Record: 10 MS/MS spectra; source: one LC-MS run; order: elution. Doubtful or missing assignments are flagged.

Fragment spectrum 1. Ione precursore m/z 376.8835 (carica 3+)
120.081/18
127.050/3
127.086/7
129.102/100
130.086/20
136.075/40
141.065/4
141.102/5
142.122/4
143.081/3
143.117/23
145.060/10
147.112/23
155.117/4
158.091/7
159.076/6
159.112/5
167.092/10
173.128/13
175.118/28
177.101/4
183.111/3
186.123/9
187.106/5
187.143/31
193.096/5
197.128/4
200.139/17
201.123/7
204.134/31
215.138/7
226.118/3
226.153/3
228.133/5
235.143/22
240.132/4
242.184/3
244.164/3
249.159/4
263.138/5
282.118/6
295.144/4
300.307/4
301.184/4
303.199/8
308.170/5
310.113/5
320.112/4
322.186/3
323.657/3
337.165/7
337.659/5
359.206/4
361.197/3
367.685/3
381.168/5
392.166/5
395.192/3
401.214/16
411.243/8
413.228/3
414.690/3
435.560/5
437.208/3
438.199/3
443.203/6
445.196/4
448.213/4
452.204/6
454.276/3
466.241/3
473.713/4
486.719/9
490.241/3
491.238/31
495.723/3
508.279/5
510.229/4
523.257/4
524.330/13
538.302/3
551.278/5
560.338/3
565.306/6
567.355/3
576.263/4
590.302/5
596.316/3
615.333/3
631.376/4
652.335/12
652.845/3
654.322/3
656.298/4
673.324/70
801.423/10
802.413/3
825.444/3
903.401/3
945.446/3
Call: ITIKPQTD[+57.0215]R
Reliability: 75%
Other candidates: something unlisted [25%]
Explained peaks: 158.091: y1-NH3, 175.118: y1, 187.143: a2, 197.128: b2-H2O, 215.138: b2, 337.165: y5 2+, 401.214: y6 2+, 448.213: y3, 508.279: y8 2+, 656.298: y5-NH3, 673.324: y5, 801.423: y6

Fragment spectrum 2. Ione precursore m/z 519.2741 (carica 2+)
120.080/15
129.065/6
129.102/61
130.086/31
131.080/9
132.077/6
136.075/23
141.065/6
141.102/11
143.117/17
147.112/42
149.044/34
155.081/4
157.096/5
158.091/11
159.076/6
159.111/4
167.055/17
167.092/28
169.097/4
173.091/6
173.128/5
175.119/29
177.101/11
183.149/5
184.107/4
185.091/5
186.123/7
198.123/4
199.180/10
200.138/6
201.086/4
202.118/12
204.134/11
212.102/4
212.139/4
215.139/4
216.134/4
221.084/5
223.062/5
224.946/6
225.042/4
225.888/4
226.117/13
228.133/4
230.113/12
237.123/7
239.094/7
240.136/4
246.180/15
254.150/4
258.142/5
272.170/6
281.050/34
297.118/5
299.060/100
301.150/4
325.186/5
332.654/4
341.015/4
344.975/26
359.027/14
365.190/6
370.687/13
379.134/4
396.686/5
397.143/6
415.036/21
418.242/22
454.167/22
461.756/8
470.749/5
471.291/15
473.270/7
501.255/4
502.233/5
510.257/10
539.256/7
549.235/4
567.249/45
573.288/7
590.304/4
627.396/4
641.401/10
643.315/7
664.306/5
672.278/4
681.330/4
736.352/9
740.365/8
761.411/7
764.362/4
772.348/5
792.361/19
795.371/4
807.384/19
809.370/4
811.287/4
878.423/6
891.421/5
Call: unknown

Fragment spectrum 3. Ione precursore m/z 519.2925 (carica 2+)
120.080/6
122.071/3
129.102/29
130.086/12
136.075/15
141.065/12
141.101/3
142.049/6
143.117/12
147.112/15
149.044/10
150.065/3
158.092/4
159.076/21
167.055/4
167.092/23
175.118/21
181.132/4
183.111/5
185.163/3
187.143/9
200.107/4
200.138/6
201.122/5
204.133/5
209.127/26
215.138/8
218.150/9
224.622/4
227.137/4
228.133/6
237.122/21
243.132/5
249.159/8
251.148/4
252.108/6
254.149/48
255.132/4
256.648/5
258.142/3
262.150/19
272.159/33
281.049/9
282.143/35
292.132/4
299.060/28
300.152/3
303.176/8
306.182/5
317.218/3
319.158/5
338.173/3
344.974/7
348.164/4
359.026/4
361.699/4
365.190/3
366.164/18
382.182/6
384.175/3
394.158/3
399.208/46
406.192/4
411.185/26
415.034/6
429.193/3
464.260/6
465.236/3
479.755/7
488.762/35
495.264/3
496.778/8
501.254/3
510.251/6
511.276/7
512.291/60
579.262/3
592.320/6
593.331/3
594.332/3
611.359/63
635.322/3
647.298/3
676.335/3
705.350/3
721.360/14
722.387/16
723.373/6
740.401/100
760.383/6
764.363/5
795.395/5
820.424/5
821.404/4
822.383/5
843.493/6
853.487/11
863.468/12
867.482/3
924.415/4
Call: H[+57.0215]GLVQEVAK
Reliability: 25%
Other candidates: [+57.0215]-HGLVQEVAK [10%]; something unlisted [65%]
Explained peaks (first sequence): 129.102: y1-H2O, 130.086: y1-NH3, 147.112: y1, 167.092: a1, 200.138: y2-H2O, 201.122: y2-NH3, 218.150: y2, 252.108: b2, 317.218: y3, 365.190: b3, 464.260: b4, 592.320: b5, 721.360: b6, 820.424: b7, 843.493: y8

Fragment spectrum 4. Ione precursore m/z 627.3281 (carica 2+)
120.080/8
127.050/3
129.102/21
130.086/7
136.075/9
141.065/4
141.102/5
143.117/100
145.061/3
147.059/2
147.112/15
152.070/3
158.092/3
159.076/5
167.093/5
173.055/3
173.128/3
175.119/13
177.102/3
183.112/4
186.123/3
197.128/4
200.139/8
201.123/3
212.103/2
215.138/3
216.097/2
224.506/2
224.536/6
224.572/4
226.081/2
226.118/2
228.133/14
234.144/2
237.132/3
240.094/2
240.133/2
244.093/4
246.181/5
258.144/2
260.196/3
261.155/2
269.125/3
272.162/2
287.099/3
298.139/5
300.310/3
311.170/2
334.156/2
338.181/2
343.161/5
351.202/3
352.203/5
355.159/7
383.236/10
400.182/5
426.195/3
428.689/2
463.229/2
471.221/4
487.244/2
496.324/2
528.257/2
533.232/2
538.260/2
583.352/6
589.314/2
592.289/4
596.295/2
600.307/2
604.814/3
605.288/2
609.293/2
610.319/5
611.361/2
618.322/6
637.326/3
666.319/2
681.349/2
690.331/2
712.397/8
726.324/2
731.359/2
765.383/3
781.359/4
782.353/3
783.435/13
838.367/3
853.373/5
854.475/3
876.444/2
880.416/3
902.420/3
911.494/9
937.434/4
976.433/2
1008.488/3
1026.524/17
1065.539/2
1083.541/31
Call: [+57.0215]-LGDGAAESLHVK
Reliability: 85%
Other candidates: something unlisted [15%]
Chemical formula: C53H88N16O19
Intensity explained: 58%
Explained peaks: 129.102: y1-H2O, 130.086: y1-NH3, 143.117: a1, 145.061: internal GD-CO, 147.112: y1, 173.055: internal GD, 173.128: internal SL-CO, 183.112: internal SL-H2O, 200.139: a2, 201.123: internal SL, 228.133: b2, 237.132: internal HV, 244.093: internal DGA, 246.181: y2, 338.181: internal SLH, 343.161: b3, 383.236: y3, 400.182: b4, 471.221: b5, 496.324: y4, 583.352: y5, 618.322: precursor-H2O 2+, 712.397: y6, 783.435: y7, 854.475: y8, 911.494: y9, 1008.488: b10, 1026.524: y10, 1065.539: y11-H2O, 1083.541: y11

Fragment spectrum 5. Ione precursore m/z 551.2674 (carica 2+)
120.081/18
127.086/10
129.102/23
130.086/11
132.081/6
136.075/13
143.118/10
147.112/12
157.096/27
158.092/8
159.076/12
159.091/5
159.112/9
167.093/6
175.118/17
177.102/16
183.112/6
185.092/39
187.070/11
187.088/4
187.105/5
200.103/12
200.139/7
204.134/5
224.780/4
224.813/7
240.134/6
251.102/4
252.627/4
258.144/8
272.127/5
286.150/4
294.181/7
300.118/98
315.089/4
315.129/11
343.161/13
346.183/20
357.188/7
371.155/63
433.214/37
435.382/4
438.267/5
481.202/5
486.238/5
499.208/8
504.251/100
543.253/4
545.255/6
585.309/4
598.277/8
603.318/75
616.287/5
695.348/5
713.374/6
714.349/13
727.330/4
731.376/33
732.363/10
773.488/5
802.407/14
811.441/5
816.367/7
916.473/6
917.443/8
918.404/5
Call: [+27.9949]-GVDAQVASGGGR
Reliability: 90%
Chemical formula: C43H72N16O18
Intensity explained: 72%
Explained peaks: 157.096: a2, 158.092: y1-NH3, 159.076: internal AS, 175.118: y1, 185.092: b2, 187.070: internal DA, 200.103: internal AQ, 240.134: internal VAS-H2O, 252.627: y6 2+, 258.144: internal VAS, 272.127: a3, 300.118: b3, 315.129: internal DAQ, 343.161: a4, 346.183: y4, 357.188: y8-H2O 2+, 371.155: b4, 433.214: y5, 481.202: b5-H2O, 486.238: y6-H2O, 499.208: b5, 504.251: y6, 585.309: y7-H2O, 598.277: b6, 603.318: y7, 713.374: y8-H2O, 714.349: y8-NH3, 731.376: y8, 802.407: y9, 917.443: y10

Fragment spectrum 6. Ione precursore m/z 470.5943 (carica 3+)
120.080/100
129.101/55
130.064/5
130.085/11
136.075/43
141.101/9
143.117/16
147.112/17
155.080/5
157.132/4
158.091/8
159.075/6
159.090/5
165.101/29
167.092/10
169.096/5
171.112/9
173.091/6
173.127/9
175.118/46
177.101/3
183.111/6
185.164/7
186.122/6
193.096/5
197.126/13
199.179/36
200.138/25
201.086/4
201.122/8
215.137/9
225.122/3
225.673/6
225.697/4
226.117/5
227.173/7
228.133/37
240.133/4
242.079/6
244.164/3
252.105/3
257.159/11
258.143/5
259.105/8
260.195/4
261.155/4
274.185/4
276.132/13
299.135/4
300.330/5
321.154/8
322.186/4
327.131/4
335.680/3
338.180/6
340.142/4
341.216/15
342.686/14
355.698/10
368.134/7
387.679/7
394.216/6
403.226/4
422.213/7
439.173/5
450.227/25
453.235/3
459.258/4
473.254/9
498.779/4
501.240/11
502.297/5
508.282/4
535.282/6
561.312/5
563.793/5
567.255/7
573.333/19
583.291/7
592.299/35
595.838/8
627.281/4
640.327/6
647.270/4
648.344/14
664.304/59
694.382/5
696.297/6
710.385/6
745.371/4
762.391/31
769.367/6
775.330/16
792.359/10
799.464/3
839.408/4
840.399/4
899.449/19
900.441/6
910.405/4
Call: LLGGGLHNSC[+71.0371]IVR
Reliability: 75%
Other candidates: something unlisted [25%]
Explained peaks: 158.091: y1-NH3, 175.118: y1, 199.179: a2, 227.173: b2, 228.133: internal LGG, 257.159: y2-NH3, 274.185: y2, 341.216: b4, 422.213: internal GLHN, 450.227: y7 2+, 535.282: y9 2+, 561.312: y4, 563.793: y10 2+, 583.291: y11-H2O 2+, 592.299: y11 2+, 640.327: y12-NH3 2+, 648.344: y5, 745.371: y6-NH3, 762.391: y6, 899.449: y7

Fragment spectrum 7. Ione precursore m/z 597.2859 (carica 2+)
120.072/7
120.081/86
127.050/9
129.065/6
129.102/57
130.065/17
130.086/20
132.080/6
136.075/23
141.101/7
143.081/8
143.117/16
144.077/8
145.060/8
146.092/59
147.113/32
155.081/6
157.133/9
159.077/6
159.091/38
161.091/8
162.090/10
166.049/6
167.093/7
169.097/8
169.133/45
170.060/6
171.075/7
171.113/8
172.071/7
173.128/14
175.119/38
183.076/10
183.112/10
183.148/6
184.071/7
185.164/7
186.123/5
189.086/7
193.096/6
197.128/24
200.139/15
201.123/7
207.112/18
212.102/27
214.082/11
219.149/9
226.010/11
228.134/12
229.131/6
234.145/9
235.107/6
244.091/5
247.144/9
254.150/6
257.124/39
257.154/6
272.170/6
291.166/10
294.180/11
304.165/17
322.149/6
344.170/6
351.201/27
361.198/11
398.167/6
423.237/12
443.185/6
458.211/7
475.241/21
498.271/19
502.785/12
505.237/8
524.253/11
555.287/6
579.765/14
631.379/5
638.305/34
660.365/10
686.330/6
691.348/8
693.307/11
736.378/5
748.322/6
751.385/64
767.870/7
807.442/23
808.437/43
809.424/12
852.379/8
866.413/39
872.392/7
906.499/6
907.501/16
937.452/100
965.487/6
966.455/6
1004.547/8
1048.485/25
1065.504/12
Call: [+57.0215]-AQADLYNWR
Reliability: 90%
Chemical formula: C53H76N16O16
Intensity explained: 31%
Explained peaks: 129.065: b1, 136.075: imm. Y, 159.091: imm. W, 175.119: y1, 229.131: a2, 257.124: b2, 344.170: y2-NH3, 361.198: y2, 443.185: b4, 458.211: y3-NH3, 475.241: y3, 524.253: y8-H2O 2+, 638.305: y4, 751.385: y5, 866.413: y6, 937.452: y7, 1048.485: y8-NH3, 1065.504: y8

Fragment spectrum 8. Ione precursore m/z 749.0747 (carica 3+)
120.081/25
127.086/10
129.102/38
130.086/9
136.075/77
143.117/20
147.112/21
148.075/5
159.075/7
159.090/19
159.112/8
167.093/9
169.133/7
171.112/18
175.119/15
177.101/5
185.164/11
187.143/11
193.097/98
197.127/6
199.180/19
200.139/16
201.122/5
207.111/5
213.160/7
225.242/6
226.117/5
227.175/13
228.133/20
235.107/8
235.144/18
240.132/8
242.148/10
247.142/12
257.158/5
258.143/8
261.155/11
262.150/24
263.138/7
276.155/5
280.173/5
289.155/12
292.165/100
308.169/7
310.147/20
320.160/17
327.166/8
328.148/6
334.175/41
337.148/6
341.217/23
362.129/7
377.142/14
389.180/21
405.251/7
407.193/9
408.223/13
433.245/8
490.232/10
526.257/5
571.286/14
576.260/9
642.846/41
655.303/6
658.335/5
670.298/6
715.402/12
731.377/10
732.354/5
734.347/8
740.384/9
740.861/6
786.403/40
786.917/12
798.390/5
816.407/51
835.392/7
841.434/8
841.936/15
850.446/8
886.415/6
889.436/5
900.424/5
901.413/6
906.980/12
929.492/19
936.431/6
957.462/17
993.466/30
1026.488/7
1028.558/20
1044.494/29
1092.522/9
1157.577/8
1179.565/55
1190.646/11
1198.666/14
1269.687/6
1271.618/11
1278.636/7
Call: VAYVLQGSGTAGIVLPEKE[+57.0215]EK
Reliability: 35%
Other candidates: VAYVLQGSGTAGIVLPE[+57.0215]KEEK [35%]; something unlisted [30%]
Explained peaks (first sequence): 129.102: y1-H2O, 130.086: y1-NH3, 136.075: imm. Y, 143.117: a2, 147.112: y1, 171.112: b2, 242.148: internal AGI, 258.143: y2-H2O, 276.155: y2, 334.175: b3, 341.217: internal VLQ, 405.251: a4, 433.245: b4, 670.298: internal PEKE[+57.0215]E, 798.390: y6-H2O, 816.407: y6, 841.434: y16-H2O 2+, 841.936: y16-NH3 2+, 850.446: y16 2+, 906.980: y17 2+, 929.492: y7, 1028.558: y8, 1198.666: y10

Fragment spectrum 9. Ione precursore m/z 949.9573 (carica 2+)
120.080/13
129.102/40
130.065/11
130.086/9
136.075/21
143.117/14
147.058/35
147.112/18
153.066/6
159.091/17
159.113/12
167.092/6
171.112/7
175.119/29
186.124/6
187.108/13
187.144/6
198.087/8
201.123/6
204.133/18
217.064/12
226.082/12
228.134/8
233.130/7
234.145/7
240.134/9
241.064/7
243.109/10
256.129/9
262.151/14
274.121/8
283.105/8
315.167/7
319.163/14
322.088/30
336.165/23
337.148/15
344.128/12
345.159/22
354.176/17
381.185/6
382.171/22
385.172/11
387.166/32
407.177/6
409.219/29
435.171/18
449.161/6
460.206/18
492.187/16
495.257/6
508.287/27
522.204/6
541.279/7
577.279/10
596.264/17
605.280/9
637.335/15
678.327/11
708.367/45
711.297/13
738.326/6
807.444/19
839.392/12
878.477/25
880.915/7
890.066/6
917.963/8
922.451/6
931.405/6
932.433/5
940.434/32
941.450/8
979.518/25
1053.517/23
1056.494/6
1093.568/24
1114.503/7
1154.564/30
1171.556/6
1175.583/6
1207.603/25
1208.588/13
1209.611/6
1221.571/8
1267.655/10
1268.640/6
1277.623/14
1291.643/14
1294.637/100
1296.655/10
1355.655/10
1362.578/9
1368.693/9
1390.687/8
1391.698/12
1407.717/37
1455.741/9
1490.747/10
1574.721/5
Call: AVC[+71.0371]M[+15.9949]ISNNTAVAEVFSR
Reliability: 90%
Chemical formula: C79H131N23O27S2
Intensity explained: 37%
Explained peaks: 120.080: imm. F, 143.117: a2, 171.112: b2, 175.119: y1, 262.151: y2, 315.167: internal ISN, 345.159: b3, 409.219: y3, 435.171: internal C[+71.0371]M[+15.9949]I, 508.287: y4, 522.204: internal C[+71.0371]M[+15.9949]IS, 541.279: b5-CH4SO, 577.279: a5, 605.280: b5, 637.335: y5, 708.367: y6, 878.477: y8, 917.963: precursor-CH4SO 2+, 941.450: precursor-NH3 2+, 979.518: y9, 1093.568: y10, 1207.603: y11, 1294.637: y12, 1390.687: y13-NH3, 1391.698: y13-NH3 13C, 1407.717: y13

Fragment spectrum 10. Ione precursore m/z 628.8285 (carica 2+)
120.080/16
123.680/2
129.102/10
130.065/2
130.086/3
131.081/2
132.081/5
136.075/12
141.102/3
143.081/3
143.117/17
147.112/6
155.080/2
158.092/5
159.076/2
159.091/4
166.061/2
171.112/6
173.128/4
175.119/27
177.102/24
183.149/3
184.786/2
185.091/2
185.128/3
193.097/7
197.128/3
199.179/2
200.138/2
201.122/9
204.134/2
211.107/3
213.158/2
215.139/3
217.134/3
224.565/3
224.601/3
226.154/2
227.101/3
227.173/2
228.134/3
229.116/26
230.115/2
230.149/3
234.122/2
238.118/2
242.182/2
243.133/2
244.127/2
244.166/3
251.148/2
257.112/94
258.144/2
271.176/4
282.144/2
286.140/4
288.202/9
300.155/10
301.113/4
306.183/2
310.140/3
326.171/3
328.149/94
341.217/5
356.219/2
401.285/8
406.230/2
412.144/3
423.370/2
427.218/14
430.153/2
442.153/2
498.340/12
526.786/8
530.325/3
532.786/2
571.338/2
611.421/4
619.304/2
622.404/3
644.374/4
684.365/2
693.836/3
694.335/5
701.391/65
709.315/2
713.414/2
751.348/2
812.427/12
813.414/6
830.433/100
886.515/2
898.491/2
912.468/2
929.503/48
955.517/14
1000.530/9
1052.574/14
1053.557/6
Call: [+27.9949]-DLAVEGNEIIR
Reliability: 85%
Other candidates: something unlisted [15%]
Chemical formula: C53H89N15O20
Intensity explained: 68%
Explained peaks: 143.117: internal AV-CO, 158.092: y1-NH3, 171.112: internal AV, 175.119: y1, 185.128: internal LA, 199.179: internal II-CO, 215.139: internal EI-CO, 227.173: internal II, 229.116: a2, 243.133: internal EI, 257.112: b2, 271.176: y2-NH3, 286.140: internal VEG, 288.202: y2, 300.155: a3, 301.113: internal EGN, 310.140: b3-H2O, 328.149: b3, 356.219: internal EII, 401.285: y3, 427.218: b4, 430.153: internal EGNE, 530.325: y4, 644.374: y5, 684.365: y6-NH3, 701.391: y6, 709.315: b7-H2O, 812.427: y7-H2O, 813.414: y7-NH3, 830.433: y7, 912.468: y8-NH3, 929.503: y8, 1000.530: y9

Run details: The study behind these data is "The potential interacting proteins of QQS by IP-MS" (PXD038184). The analysed material came from Arabidopsis thaliana. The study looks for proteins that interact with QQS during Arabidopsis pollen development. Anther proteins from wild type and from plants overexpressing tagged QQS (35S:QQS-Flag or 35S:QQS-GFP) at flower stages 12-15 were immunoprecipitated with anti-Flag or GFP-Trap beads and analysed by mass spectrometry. Digestion of the proteins employed trypsin. Instrument and fragmentation method: LTQ, HCD.